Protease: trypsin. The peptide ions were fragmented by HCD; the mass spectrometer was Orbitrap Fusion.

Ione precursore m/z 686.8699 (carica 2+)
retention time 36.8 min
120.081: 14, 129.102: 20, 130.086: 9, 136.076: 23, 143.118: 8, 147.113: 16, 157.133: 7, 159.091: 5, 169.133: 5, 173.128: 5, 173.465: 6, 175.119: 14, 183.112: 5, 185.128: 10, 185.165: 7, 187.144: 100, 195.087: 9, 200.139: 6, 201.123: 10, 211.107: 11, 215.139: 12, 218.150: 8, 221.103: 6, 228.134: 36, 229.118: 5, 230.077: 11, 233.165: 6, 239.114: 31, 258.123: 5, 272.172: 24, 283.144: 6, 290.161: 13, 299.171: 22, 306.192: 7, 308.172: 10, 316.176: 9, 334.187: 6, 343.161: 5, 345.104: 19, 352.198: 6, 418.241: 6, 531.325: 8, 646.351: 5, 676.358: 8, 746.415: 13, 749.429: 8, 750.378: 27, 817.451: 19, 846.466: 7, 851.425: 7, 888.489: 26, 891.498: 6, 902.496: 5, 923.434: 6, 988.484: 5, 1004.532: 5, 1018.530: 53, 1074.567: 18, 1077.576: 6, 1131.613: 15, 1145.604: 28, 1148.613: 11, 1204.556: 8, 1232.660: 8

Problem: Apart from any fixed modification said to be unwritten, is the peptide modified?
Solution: No.

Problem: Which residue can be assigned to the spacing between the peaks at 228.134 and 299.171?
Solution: Taking the difference yields 71.037, in agreement with alanine (A), residue mass 71.037.

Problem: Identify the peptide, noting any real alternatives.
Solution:
1. VQAWAASQLAATR [0.99]

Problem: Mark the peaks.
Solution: 159.091 = imm. W, 175.119 = y1, 200.139 = a2, 211.107 = b2-NH3, 228.134 = b2, 299.171 = b3, 418.241 = y4, 531.325 = y5, 746.415 = y7, 817.451 = y8, 888.489 = y9, 1074.567 = y10, 1145.604 = y11
Probably mixed in: TIDNDLALTDHTPGYGSAAK, 3+, precursor 687.34. Ions: 147.113 = y1, 215.139 = b2, 218.150 = y2, 750.378 = y8, 851.425 = y9, 988.484 = y10, 1204.556 = y12